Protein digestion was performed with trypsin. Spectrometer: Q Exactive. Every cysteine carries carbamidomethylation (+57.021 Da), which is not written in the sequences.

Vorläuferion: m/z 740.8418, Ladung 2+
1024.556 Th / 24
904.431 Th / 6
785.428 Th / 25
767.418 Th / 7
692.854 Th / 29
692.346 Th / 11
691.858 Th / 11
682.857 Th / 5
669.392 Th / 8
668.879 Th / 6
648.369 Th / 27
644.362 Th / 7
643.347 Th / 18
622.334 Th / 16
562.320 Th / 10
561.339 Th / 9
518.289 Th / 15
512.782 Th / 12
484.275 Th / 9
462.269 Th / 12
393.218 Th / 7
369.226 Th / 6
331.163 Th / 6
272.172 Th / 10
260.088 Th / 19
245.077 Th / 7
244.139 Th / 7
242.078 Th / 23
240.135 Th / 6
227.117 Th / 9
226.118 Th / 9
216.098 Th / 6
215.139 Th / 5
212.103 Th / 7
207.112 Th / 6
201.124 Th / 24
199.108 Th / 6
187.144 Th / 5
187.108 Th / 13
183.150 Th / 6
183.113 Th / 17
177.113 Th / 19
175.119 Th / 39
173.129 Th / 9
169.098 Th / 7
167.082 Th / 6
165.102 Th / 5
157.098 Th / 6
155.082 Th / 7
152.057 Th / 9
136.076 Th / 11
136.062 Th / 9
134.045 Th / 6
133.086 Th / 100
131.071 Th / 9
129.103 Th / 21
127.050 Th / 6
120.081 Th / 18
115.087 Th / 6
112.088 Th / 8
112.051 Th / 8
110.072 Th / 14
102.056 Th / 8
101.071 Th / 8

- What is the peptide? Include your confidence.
  GSDVGS(ph)IHSVSSIR
ID confidence: almost certain

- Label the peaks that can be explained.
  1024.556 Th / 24 y10-H3PO4
904.431 Th / 6 ?
785.428 Th / 25 y7
767.418 Th / 7 y7-H2O
692.854 Th / 29 ?
692.346 Th / 11 ?
691.858 Th / 11 parent-H3PO4 2+
682.857 Th / 5 ?
669.392 Th / 8 ?
668.879 Th / 6 ?
648.369 Th / 27 y6
644.362 Th / 7 ?
643.347 Th / 18 ?
622.334 Th / 16 ?
562.320 Th / 10 y11-H3PO4 2+
561.339 Th / 9 y5
518.289 Th / 15 ?
512.782 Th / 12 y10-H3PO4 2+
484.275 Th / 9 y9-H3PO4 2+
462.269 Th / 12 y4
393.218 Th / 7 y7 2+
369.226 Th / 6 ?
331.163 Th / 6 ?
272.172 Th / 10 ?
260.088 Th / 19 b3
245.077 Th / 7 ?
244.139 Th / 7 ?
242.078 Th / 23 b3-H2O
240.135 Th / 6 ?
227.117 Th / 9 ?
226.118 Th / 9 ?
216.098 Th / 6 ?
215.139 Th / 5 ?
212.103 Th / 7 ?
207.112 Th / 6 ?
201.124 Th / 24 ?
199.108 Th / 6 ?
187.144 Th / 5 ?
187.108 Th / 13 ?
183.150 Th / 6 ?
183.113 Th / 17 ?
177.113 Th / 19 ?
175.119 Th / 39 y1
173.129 Th / 9 ?
169.098 Th / 7 ?
167.082 Th / 6 ?
165.102 Th / 5 ?
157.098 Th / 6 ?
155.082 Th / 7 ?
152.057 Th / 9 ?
136.076 Th / 11 ?
136.062 Th / 9 ?
134.045 Th / 6 ?
133.086 Th / 100 ?
131.071 Th / 9 ?
129.103 Th / 21 ?
127.050 Th / 6 b2-H2O
120.081 Th / 18 ?
115.087 Th / 6 ?
112.088 Th / 8 R-NH3 immonium
112.051 Th / 8 ?
110.072 Th / 14 H immonium
102.056 Th / 8 ?
101.071 Th / 8 ?